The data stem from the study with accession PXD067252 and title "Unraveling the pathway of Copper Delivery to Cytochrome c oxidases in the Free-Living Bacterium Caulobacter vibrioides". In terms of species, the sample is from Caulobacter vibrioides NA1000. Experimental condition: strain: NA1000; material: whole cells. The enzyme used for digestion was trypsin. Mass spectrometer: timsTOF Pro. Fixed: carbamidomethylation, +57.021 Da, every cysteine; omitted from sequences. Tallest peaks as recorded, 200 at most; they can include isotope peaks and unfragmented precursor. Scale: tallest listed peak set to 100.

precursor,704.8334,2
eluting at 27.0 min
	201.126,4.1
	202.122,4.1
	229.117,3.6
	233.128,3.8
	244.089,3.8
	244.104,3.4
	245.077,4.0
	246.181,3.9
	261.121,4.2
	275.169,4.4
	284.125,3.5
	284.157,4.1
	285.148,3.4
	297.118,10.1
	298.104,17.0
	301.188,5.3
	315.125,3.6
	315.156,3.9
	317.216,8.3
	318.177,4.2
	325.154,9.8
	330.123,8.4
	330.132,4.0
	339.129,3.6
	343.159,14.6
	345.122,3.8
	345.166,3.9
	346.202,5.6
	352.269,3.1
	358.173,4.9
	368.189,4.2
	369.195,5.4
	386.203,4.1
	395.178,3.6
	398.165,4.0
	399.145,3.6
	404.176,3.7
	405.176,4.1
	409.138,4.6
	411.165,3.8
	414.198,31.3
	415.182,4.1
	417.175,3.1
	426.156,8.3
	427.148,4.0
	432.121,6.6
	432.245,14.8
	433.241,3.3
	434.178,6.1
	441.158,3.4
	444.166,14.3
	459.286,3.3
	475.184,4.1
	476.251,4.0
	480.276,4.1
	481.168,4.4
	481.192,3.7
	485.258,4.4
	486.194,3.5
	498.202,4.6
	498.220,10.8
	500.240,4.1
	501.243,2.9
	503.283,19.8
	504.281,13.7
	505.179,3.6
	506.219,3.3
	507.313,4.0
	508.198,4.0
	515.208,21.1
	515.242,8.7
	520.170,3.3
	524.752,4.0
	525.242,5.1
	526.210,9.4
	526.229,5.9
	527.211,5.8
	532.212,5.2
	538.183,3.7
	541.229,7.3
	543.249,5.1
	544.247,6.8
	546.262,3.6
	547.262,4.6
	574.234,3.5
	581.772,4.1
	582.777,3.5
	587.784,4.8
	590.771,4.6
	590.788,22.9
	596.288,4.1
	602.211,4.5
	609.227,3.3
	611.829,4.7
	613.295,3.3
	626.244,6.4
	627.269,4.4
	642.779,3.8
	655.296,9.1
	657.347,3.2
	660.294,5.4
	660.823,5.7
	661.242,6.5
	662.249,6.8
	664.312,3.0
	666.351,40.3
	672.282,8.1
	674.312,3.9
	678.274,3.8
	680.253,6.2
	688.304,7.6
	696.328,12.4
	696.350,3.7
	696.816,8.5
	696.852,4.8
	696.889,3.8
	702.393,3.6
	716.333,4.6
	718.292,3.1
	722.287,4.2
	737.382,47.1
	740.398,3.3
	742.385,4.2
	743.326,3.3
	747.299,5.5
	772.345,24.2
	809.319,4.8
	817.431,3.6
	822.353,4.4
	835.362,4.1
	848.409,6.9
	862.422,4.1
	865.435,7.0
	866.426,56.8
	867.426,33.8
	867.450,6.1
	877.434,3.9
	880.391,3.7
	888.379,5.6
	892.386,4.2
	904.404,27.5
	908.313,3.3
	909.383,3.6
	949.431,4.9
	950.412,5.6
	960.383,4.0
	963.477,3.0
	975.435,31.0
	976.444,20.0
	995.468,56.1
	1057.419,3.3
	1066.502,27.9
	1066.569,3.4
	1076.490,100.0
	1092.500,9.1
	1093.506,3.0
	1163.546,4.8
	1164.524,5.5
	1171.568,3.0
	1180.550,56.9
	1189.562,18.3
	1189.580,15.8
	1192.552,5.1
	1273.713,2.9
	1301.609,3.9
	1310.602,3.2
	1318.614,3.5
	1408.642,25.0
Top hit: VENAEQ[Deamidated]AYADAVK [near certain]
Modified residues: deamidation on Q6 | Formula: C60H93N15O24 | Theoretical neutral mass: 1407.6518 Da | Mass error: +0.3 ppm | Matched intensity: 37% | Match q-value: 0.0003 | Residues the ladder does not order: V12-K13
Fragment annotation:
m/z 201.126: a2
m/z 229.117: b2
m/z 246.181: y2
m/z 317.216: y3
m/z 325.154: b3-18
m/z 330.132: internal-AEQ[Deamidated]
m/z 343.159: b3
m/z 369.195: y7^2
m/z 386.203: a4
m/z 414.198: b4
m/z 432.245: y4
m/z 503.283: y5
m/z 524.752: y10-18^2
m/z 525.242: y10-17^2
m/z 526.210: b5-17
m/z 527.211: b5-17+i
m/z 543.249: b5
m/z 581.772: y11-18^2
m/z 590.771: y11^2
m/z 655.296: y12^2
m/z 666.351: y6
m/z 672.282: b6
m/z 696.328: parent-17^2
m/z 737.382: y7
m/z 743.326: b7
m/z 848.409: y8-18
m/z 866.426: y8
m/z 867.426: y8+i
m/z 888.379: b8-18
m/z 960.383: b9-17
m/z 995.468: y9
m/z 1066.502: y10
m/z 1180.550: y11